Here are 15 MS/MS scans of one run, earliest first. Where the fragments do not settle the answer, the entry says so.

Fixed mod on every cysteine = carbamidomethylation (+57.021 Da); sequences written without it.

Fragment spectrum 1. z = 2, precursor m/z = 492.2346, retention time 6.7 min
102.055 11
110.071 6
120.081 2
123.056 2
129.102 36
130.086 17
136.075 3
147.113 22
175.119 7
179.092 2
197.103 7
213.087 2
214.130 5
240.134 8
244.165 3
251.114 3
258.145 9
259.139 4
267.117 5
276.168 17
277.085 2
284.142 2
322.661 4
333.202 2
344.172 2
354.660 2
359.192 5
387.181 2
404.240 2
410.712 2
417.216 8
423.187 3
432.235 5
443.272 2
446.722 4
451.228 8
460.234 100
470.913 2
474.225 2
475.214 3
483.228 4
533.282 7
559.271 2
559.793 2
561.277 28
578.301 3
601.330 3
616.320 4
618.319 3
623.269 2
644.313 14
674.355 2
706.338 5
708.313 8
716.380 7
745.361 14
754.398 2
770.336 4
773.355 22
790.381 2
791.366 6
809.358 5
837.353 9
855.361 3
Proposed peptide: GRFAEM(ox)EK
Match confidence: 99%
Theoretical neutral mass: 982.4542 Da | Matched intensity: 69% | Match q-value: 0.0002
Peak assignments: 102.055 = E immonium; 120.081 = F immonium; 129.102 = y1-H2O; 130.086 = y1-NH3; 147.113 = y1; 197.103 = b2-NH3; 214.130 = b2; 258.145 = y2-H2O; 333.202 = a3; 344.172 = b3-NH3; 354.660 = b6²⁺; 359.192 = y3-CH4SO; 404.240 = a4; 423.187 = y3; 432.235 = b4; 460.234 = precursor-CH4SO²⁺; 483.228 = precursor-H2O²⁺; 533.282 = a5; 559.271 = y5-CH4SO; 561.277 = b5; 623.269 = y5; 644.313 = b6-CH4SO; 706.338 = y6-CH4SO; 708.313 = b6; 770.336 = y6; 773.355 = b7-CH4SO; 809.358 = a7; 837.353 = b7

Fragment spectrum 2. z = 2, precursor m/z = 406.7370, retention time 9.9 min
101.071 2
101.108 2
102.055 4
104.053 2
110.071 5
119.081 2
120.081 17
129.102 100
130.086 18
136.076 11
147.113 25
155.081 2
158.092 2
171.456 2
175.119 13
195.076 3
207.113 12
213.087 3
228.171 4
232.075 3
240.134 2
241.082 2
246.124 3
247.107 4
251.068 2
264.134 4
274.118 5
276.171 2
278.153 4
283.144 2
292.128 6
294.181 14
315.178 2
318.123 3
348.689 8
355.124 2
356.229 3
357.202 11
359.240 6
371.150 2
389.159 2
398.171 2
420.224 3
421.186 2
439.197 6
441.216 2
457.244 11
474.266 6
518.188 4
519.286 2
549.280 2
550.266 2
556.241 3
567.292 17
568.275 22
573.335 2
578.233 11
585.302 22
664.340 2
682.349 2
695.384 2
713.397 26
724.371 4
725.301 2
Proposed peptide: VKAGYFK
Match confidence: 55%
Alternative assignments: KVAGYFK (confidence 20%)
Two adjacent residues could be the other way round.
Peak assignments for the first candidate: 101.108 = K immonium; 120.081 = F immonium; 129.102 = y1-H2O; 130.086 = y1-NH3; 136.076 = Y immonium; 147.113 = y1; 228.171 = b2; 276.171 = y2-H2O; 292.128 = AGY internal; 294.181 = y2; 348.689 = y6-NH3²⁺; 356.229 = b4; 357.202 = y6²⁺; 420.224 = KAGY internal; 439.197 = AGYF internal; 457.244 = y3; 519.286 = b5; 568.275 = y5-NH3; 585.302 = y5; 713.397 = y6

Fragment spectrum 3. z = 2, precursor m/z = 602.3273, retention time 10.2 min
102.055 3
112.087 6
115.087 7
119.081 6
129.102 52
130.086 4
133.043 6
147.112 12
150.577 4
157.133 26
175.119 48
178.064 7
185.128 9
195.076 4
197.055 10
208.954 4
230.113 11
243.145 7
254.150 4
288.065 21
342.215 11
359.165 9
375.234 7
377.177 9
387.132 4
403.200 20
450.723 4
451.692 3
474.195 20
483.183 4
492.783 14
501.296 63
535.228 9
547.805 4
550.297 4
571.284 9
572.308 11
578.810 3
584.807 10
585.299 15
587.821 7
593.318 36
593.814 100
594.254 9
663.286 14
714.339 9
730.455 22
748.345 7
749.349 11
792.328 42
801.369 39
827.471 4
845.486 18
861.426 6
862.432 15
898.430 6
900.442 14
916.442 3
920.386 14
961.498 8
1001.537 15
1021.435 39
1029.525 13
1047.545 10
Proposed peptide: SDRDKNLSLR
Match confidence: 99%
Theoretical neutral mass: 1202.6367 Da | Matched intensity: 41% | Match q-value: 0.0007
Peak assignments: 112.087 = R-NH3 immonium; 175.119 = y1; 359.165 = b3; 375.234 = y3; 474.195 = b4; 492.783 = y8-NH3²⁺; 501.296 = y8²⁺; 550.297 = y9-NH3²⁺; 593.318 = precursor-H2O²⁺; 593.814 = precursor-NH3²⁺; 730.455 = y6; 827.471 = y7-H2O; 845.486 = y7; 898.430 = b8-H2O; 916.442 = b8; 1001.537 = a9; 1029.525 = b9

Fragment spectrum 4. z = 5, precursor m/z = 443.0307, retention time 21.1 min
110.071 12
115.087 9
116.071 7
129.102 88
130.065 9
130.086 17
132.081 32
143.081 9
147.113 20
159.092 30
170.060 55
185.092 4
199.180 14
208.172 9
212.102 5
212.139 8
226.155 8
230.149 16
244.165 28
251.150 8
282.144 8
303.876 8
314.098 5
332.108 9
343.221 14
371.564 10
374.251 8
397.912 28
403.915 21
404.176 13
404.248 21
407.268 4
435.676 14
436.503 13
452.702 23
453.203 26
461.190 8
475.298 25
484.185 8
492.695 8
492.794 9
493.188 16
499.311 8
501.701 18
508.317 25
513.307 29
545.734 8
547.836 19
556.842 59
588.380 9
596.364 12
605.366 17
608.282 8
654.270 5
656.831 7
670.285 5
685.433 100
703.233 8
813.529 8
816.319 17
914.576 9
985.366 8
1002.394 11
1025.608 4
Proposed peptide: WLHSM(ox)TDDPPTTKPLTARK
Match confidence: 99%
Theoretical neutral mass: 2210.1154 Da | Matched intensity: 58% | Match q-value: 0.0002
Peak assignments: 110.071 = H immonium; 129.102 = y1-H2O; 130.086 = y1-NH3; 147.113 = y1; 159.092 = W immonium; 212.139 = TK-H2O internal; 226.155 = KP internal; 230.149 = TK internal; 251.150 = LH internal; 314.098 = TDD-H2O internal; 332.108 = TDD internal; 343.221 = y6²⁺; 371.564 = y10³⁺; 374.251 = y3; 403.915 = y11³⁺; 404.248 = y11³⁺ iso1; 407.268 = y7²⁺; 475.298 = y4; 492.695 = b8-H2O²⁺; 499.311 = y9-H2O²⁺; 501.701 = b8²⁺; 508.317 = y9²⁺; 547.836 = y10-H2O²⁺; 556.842 = y10²⁺; 588.380 = y5; 596.364 = y11-H2O²⁺; 605.366 = y11²⁺; 685.433 = y6; 813.529 = y7; 914.576 = y8; 1002.394 = b8

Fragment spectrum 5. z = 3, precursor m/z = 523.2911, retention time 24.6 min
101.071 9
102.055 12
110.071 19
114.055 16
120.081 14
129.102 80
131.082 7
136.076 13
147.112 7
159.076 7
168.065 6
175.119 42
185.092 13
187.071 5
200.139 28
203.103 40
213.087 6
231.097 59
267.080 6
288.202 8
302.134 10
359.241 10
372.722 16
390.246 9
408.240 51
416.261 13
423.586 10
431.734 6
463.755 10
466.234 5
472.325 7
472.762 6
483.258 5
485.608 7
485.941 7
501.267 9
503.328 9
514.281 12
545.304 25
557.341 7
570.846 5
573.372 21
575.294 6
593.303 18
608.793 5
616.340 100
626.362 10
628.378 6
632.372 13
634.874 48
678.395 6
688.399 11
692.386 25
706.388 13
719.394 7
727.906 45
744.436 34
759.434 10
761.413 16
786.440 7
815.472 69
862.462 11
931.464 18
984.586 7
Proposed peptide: (ac)-AADQRPKADTLALR
Match confidence: 99%
Theoretical neutral mass: 1566.8478 Da | Matched intensity: 29% | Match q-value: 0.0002
Peak assignments: 101.071 = Q immonium; 114.055 = b1; 175.119 = y1; 185.092 = b2; 288.202 = y2; 359.241 = y3; 423.586 = y11³⁺; 431.734 = b8-H2O²⁺; 472.325 = y4; 485.608 = y13³⁺; 485.941 = y13³⁺ iso1; 570.846 = y10²⁺; 573.372 = y5; 626.362 = y11-NH3²⁺; 634.874 = y11²⁺; 688.399 = y6; 692.386 = y12²⁺; 719.394 = y13-NH3²⁺; 727.906 = y13²⁺; 759.434 = y7; 862.462 = b8-H2O; 984.586 = y9

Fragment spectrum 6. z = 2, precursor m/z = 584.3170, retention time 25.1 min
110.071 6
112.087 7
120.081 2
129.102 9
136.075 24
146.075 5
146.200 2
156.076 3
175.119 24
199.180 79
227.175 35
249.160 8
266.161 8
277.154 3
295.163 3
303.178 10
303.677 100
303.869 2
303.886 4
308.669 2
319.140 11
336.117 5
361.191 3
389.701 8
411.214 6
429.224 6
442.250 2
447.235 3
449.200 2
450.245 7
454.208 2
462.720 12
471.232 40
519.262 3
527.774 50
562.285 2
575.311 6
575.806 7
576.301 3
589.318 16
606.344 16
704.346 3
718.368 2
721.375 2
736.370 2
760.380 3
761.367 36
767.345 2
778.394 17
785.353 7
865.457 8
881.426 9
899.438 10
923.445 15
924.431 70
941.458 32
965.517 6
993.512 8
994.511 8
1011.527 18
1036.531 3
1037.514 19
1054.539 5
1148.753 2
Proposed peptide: ILYGDFRQR
Match confidence: 99%
Theoretical neutral mass: 1166.6196 Da | Matched intensity: 84% | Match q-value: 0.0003
Peak assignments: 112.087 = R-NH3 immonium; 120.081 = F immonium; 136.075 = Y immonium; 175.119 = y1; 199.180 = a2; 227.175 = b2; 249.160 = LY-CO internal; 277.154 = LY internal; 295.163 = y4-NH3²⁺; 303.178 = y2; 303.677 = y4²⁺; 336.117 = YGD internal; 361.191 = y5²⁺; 389.701 = y6²⁺; 442.250 = y3-NH3; 449.200 = LYGD internal; 462.720 = y7-NH3²⁺; 471.232 = y7²⁺; 519.262 = y8-NH3²⁺; 527.774 = y8²⁺; 562.285 = b5; 575.311 = precursor-H2O²⁺; 575.806 = precursor-NH3²⁺; 589.318 = y4-NH3; 606.344 = y4; 704.346 = y5-NH3; 721.375 = y5; 760.380 = y6-H2O; 761.367 = y6-NH3; 778.394 = y6; 865.457 = b7; 923.445 = y7-H2O; 924.431 = y7-NH3; 941.458 = y7; 965.517 = a8; 993.512 = b8; 994.511 = b8 iso1; 1036.531 = y8-H2O; 1037.514 = y8-NH3; 1054.539 = y8

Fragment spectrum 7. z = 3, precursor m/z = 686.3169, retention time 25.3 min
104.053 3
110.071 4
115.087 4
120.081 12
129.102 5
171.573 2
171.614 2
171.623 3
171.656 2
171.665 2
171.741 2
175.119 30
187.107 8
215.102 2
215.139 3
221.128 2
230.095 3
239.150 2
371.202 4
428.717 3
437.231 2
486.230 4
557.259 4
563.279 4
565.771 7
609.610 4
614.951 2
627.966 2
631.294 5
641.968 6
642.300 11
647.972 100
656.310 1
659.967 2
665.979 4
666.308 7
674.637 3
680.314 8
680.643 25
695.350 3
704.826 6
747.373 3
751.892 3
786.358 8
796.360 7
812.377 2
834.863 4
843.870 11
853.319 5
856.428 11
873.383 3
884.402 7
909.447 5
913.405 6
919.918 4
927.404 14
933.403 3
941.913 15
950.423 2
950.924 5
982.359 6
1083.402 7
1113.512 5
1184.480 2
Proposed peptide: DVRDYFMPCPGRGHGHR
Match confidence: 99%
Theoretical neutral mass: 2055.9268 Da | Matched intensity: 73% | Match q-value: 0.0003
Peak assignments: 104.053 = M immonium; 110.071 = H immonium; 120.081 = F immonium; 175.119 = y1; 187.107 = a2; 215.102 = b2; 371.202 = b3; 428.717 = y8-NH3²⁺; 437.231 = y8²⁺; 486.230 = b4; 557.259 = y10-NH3²⁺; 563.279 = y5; 565.771 = y10²⁺; 614.951 = y15³⁺; 631.294 = y11²⁺; 647.972 = y16³⁺; 680.314 = precursor-H2O³⁺; 680.643 = precursor-NH3³⁺; 704.826 = y12²⁺; 786.358 = y13²⁺; 796.360 = b6; 834.863 = y14-H2O²⁺; 843.870 = y14²⁺; 856.428 = y8-NH3; 873.383 = b15²⁺; 913.405 = y15-NH3²⁺; 927.404 = b7; 933.403 = b16-NH3²⁺; 941.913 = b16²⁺; 1113.512 = y10-NH3; 1184.480 = b9

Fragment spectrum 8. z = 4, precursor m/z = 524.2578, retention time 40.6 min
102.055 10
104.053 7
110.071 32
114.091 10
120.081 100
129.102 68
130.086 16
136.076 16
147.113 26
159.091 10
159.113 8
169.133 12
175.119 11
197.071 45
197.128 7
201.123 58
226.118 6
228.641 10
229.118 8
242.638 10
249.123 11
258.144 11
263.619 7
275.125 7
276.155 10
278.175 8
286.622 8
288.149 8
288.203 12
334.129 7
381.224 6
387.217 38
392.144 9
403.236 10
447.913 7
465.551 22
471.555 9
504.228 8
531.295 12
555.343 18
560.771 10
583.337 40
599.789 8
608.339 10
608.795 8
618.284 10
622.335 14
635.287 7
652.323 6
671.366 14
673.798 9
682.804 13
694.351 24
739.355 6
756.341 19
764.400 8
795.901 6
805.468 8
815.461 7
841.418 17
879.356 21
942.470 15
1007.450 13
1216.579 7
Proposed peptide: MRVPVFEDIKDETEEEK
Match confidence: 99%
Theoretical neutral mass: 2092.9987 Da | Matched intensity: 48% | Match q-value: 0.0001
Peak assignments: 102.055 = E immonium; 104.053 = M immonium; 120.081 = F immonium; 129.102 = y1-H2O; 130.086 = y1-NH3; 147.113 = y1; 242.638 = b4²⁺; 258.144 = y2-H2O; 276.155 = y2; 288.149 = b2; 387.217 = b3; 392.144 = FED internal; 504.228 = y8²⁺; 555.343 = a5; 560.771 = y9²⁺; 583.337 = b5; 618.284 = y10²⁺; 635.287 = y5; 673.798 = y11-H2O²⁺; 682.804 = y11²⁺; 756.341 = y12²⁺; 879.356 = y7; 1007.450 = y8

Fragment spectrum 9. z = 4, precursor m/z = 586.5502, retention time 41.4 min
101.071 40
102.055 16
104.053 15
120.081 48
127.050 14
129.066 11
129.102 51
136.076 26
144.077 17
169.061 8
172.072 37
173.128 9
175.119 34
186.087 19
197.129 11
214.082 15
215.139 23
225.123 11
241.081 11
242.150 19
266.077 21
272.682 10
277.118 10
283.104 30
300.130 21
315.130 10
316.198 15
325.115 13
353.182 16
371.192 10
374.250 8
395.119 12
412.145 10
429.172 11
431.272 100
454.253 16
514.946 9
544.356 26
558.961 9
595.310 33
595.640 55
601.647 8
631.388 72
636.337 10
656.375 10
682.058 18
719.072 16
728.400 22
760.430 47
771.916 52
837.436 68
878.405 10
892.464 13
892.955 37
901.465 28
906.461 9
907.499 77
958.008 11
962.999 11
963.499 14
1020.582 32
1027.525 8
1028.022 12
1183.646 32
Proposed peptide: NGQEIQMSGSKYIFESIGAKR
Match confidence: 99%
Theoretical neutral mass: 2342.1689 Da | Matched intensity: 72% | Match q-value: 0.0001
Peak assignments: 101.071 = Q immonium; 102.055 = E immonium; 104.053 = M immonium; 120.081 = F immonium; 129.066 = GA internal; 136.076 = Y immonium; 144.077 = a2; 172.072 = b2; 175.119 = y1; 186.087 = GQ internal; 242.150 = IQ internal; 272.682 = y5²⁺; 277.118 = FE internal; 283.104 = b3-NH3; 300.130 = b3; 315.130 = GQE internal; 316.198 = y6²⁺; 353.182 = QEI-H2O internal; 371.192 = QEI internal; 374.250 = y3; 412.145 = b4-NH3; 429.172 = b4; 431.272 = y4; 454.253 = y8²⁺; 514.946 = y14³⁺; 544.356 = y5; 631.388 = y6; 656.375 = y11²⁺; 728.400 = y13²⁺; 760.430 = y7; 771.916 = y14²⁺; 837.436 = y15²⁺; 892.464 = y16-H2O²⁺; 892.955 = y16-NH3²⁺; 901.465 = y16²⁺; 907.499 = y8; 958.008 = y17²⁺; 1020.582 = y9; 1183.646 = y10

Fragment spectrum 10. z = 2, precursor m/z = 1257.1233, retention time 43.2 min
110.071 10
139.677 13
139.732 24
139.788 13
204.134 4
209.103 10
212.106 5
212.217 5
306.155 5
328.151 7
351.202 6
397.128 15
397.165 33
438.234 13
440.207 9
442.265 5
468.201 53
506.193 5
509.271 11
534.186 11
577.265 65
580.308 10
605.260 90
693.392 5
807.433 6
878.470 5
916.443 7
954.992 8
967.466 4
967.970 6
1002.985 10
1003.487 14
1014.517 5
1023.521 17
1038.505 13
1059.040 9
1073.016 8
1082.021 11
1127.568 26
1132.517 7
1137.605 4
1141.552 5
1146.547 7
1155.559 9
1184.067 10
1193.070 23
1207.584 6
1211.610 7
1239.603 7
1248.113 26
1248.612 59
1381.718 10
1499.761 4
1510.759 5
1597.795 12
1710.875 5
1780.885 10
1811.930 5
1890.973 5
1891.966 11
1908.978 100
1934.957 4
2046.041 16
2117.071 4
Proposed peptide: VCHAHPTLSEAFREANLAASFGK
Match confidence: 99%
Theoretical neutral mass: 2512.2281 Da | Matched intensity: 83% | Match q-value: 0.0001
Peak assignments: 110.071 = H immonium; 204.134 = y2; 209.103 = HA internal; 306.155 = AHP internal; 351.202 = y3; 397.165 = b3; 438.234 = y4; 440.207 = a4; 468.201 = b4; 506.193 = CHAH internal; 509.271 = y5; 577.265 = a5; 580.308 = y6; 605.260 = b5; 693.392 = y7; 807.433 = y8; 878.470 = y9; 916.443 = b8; 954.992 = y18²⁺; 967.466 = b17²⁺; 967.970 = b17²⁺ iso1; 1002.985 = b18²⁺; 1003.487 = b18²⁺ iso1; 1014.517 = y19-H2O²⁺; 1023.521 = y19²⁺; 1038.505 = b19²⁺; 1059.040 = y20²⁺; 1073.016 = b20-H2O²⁺; 1082.021 = b20²⁺; 1127.568 = y21²⁺; 1132.517 = b10; 1146.547 = b21-H2O²⁺; 1155.559 = b21²⁺; 1184.067 = b22²⁺; 1207.584 = y22²⁺; 1248.113 = precursor-H2O²⁺; 1248.612 = precursor-NH3²⁺; 1381.718 = y13; 1510.759 = y14; 1597.795 = y15; 1710.875 = y16; 1811.930 = y17; 1890.973 = y18-H2O; 1891.966 = y18-NH3; 1908.978 = y18; 2046.041 = y19; 2117.071 = y20

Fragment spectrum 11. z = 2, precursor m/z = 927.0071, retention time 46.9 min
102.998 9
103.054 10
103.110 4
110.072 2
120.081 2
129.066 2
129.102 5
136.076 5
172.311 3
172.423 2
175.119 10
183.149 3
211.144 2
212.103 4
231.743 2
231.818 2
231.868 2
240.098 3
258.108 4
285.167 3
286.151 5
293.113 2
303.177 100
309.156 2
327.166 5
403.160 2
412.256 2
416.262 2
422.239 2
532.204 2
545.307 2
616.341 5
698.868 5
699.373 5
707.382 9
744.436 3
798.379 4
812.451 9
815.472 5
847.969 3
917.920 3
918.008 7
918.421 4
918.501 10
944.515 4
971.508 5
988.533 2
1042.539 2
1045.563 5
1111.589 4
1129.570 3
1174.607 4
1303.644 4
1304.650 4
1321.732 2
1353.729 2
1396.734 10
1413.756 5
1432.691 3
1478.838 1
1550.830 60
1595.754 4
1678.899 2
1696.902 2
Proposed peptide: ASAPLPGLSAPGRLFDQR
Match confidence: 90%
Theoretical neutral mass: 1851.9955 Da | Matched intensity: 64% | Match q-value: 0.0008
Peak assignments: 120.081 = F immonium; 175.119 = y1; 183.149 = PL-CO internal; 211.144 = PL internal; 212.103 = b3-H2O; 285.167 = y2-H2O; 286.151 = y2-NH3; 303.177 = y2; 309.156 = b4-H2O; 327.166 = b4; 422.239 = b5-H2O; 698.868 = y13-NH3²⁺; 699.373 = y13-NH3²⁺ iso1; 707.382 = y13²⁺; 812.451 = y15²⁺; 847.969 = y16²⁺; 944.515 = b11-H2O; 971.508 = y8-NH3; 988.533 = y8; 1042.539 = y9-NH3; 1129.570 = y10-NH3; 1396.734 = y13-NH3; 1413.756 = y13; 1550.830 = b16; 1678.899 = b17

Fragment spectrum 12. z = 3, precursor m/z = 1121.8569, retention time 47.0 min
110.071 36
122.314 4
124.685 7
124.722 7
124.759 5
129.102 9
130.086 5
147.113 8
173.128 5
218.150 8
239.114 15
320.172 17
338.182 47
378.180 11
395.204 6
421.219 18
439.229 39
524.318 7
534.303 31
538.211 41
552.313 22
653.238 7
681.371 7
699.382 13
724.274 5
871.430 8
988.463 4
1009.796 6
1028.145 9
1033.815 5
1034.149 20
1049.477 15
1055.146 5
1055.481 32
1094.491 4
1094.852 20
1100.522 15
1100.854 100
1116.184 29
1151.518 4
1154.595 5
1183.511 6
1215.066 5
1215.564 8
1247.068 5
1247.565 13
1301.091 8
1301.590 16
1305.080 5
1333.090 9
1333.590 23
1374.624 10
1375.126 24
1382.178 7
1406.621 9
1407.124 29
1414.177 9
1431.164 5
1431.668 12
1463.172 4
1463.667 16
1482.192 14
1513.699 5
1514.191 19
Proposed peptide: SLHTLFGDKLCTVATLRETYGEM(ox)ADCCAK
Match confidence: 90%
Theoretical neutral mass: 3362.5404 Da | Matched intensity: 64% | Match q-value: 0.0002
Peak assignments: 110.071 = H immonium; 129.102 = y1-H2O; 130.086 = y1-NH3; 147.113 = y1; 173.128 = a2; 218.150 = y2; 239.114 = HT internal; 320.172 = b3-H2O; 338.182 = b3; 378.180 = y3; 421.219 = b4-H2O; 439.229 = b4; 524.318 = a5; 534.303 = b5-H2O; 538.211 = y4; 552.313 = b5; 653.238 = y5; 681.371 = b6-H2O; 699.382 = b6; 724.274 = y6; 871.430 = b8; 1055.146 = y27³⁺; 1100.522 = precursor-CH4SO³⁺; 1116.184 = precursor-NH3³⁺; 1215.066 = y21-CH4SO²⁺; 1215.564 = y21-CH4SO²⁺ iso1; 1247.068 = y21²⁺; 1247.565 = y21²⁺ iso1; 1301.091 = y23-CH4SO²⁺; 1301.590 = y23-CH4SO²⁺ iso1; 1333.090 = y23²⁺; 1333.590 = y23²⁺ iso1; 1374.624 = y24-CH4SO²⁺; 1375.126 = y24-CH4SO²⁺ iso1; 1406.621 = y24²⁺; 1407.124 = y24²⁺ iso1; 1431.164 = y25-CH4SO²⁺; 1431.668 = y25-CH4SO²⁺ iso1; 1463.172 = y25²⁺; 1513.699 = y26²⁺

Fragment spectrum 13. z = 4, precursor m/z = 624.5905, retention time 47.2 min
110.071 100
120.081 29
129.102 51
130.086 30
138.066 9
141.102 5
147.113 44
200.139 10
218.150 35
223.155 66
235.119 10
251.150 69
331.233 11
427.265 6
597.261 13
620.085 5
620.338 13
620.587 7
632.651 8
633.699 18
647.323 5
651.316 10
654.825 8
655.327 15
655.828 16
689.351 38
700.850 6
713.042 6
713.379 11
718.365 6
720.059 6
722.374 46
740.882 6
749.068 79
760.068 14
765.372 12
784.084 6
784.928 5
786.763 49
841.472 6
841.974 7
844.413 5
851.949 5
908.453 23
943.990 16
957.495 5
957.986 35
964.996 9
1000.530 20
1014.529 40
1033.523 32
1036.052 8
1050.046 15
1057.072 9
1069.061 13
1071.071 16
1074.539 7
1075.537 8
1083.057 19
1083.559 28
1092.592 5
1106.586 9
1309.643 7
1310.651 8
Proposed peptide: HLSSGDLLRDNMLRGTEIGVLAK
Match confidence: 90%
Theoretical neutral mass: 2494.3326 Da | Matched intensity: 66% | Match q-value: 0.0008
Peak assignments: 110.071 = H immonium; 129.102 = y1-H2O; 130.086 = y1-NH3; 147.113 = y1; 200.139 = y2-H2O; 218.150 = y2; 223.155 = a2; 251.150 = b2; 331.233 = y3; 597.261 = b6; 620.085 = precursor-H2O⁴⁺; 620.338 = precursor-NH3⁴⁺; 620.587 = precursor-NH3⁴⁺ iso1; 632.651 = b17³⁺; 633.699 = y17³⁺; 689.351 = b19³⁺; 720.059 = y20³⁺; 722.374 = b20³⁺; 749.068 = y21³⁺; 760.068 = b21³⁺; 786.763 = y22³⁺; 1033.523 = b19²⁺; 1071.071 = y20-NH3²⁺; 1074.539 = b20-NH3²⁺; 1083.057 = b20²⁺; 1083.559 = b20²⁺ iso1

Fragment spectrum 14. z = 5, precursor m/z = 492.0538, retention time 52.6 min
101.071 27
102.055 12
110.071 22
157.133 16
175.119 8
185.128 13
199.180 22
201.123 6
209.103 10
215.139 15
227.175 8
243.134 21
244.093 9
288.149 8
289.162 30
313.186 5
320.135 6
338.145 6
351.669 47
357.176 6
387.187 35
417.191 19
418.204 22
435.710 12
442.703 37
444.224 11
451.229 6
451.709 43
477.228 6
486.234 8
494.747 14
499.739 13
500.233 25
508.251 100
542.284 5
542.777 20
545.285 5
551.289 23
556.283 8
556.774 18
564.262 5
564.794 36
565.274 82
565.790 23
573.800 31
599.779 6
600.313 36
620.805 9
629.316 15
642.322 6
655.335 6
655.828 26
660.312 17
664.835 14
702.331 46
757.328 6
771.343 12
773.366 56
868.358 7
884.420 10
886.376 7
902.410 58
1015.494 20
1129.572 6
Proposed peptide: RMEKDLNELQALIEAHFENR
Match confidence: 99%
Theoretical neutral mass: 2455.2278 Da | Matched intensity: 85% | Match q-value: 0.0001
Peak assignments: 101.071 = Q immonium; 102.055 = E immonium; 110.071 = H immonium; 157.133 = AL-CO internal; 175.119 = y1; 185.128 = AL internal; 199.180 = LI-CO internal; 209.103 = AH internal; 215.139 = EL-CO internal; 227.175 = LI internal; 243.134 = EL internal; 244.093 = NE internal; 288.149 = b2; 289.162 = y2; 313.186 = LQA internal; 320.135 = EAH-H2O internal; 338.145 = EAH internal; 351.669 = y5²⁺; 357.176 = LNE internal; 387.187 = y6²⁺; 417.191 = b3; 418.204 = y3; 435.710 = b7-NH3²⁺; 442.703 = y7-H2O²⁺; 444.224 = b7²⁺; 451.229 = IEAH internal; 451.709 = y7²⁺; 499.739 = b8-H2O²⁺; 500.233 = b8-NH3²⁺; 508.251 = y8²⁺; 545.285 = b4; 556.283 = b9-H2O²⁺; 556.774 = b9-NH3²⁺; 564.794 = y9²⁺; 565.274 = y4; 600.313 = y10²⁺; 620.805 = b10-NH3²⁺; 629.316 = b10²⁺; 655.335 = y11-H2O²⁺; 655.828 = b11-H2O²⁺; 660.312 = b5; 664.835 = b11²⁺; 702.331 = y5; 773.366 = y6; 902.410 = y7; 1015.494 = y8; 1129.572 = b9

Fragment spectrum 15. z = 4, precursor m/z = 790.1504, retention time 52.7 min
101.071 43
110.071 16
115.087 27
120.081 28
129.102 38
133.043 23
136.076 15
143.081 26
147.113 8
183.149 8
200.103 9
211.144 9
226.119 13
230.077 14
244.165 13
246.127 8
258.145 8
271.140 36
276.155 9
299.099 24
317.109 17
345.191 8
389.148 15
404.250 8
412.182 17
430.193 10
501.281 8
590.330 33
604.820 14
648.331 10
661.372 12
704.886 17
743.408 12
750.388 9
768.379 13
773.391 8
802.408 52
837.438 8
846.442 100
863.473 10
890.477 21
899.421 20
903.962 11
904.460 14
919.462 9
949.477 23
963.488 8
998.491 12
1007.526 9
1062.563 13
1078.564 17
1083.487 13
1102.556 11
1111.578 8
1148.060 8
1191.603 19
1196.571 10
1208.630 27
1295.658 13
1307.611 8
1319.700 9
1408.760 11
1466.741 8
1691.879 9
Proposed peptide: AAQIGAHTLSGACLDPGAFKELFPDWKEK
Match confidence: 99%
Theoretical neutral mass: 3156.5703 Da | Matched intensity: 62% | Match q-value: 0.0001
Peak assignments: 101.071 = Q immonium; 110.071 = H immonium; 115.087 = a2; 120.081 = F immonium; 129.102 = y1-H2O; 133.043 = C(cam) immonium; 143.081 = b2; 147.113 = y1; 200.103 = AQ internal; 226.119 = PGA internal; 258.145 = y2-H2O; 271.140 = b3; 276.155 = y2; 389.148 = CLD internal; 404.250 = y3; 501.281 = PGAFK internal; 590.330 = y4; 750.388 = b8; 802.408 = y6; 837.438 = y14-H2O²⁺; 846.442 = y14²⁺; 863.473 = b9; 903.962 = y15²⁺; 904.460 = y15²⁺ iso1; 949.477 = y7; 1007.526 = b11; 1062.563 = y8; 1078.564 = b12; 1148.060 = y20²⁺; 1191.603 = y9; 1319.700 = y10; 1691.879 = y14

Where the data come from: Source organism: Homo sapiens. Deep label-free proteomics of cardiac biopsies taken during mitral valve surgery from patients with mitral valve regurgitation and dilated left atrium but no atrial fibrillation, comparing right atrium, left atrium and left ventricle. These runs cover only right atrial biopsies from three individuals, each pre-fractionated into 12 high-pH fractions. Sample details: material: right atrium biopsy; clinical group: mitral valve regurgitation; fraction: 5. Cleaved with trypsin. Setup: Q Exactive, HCD.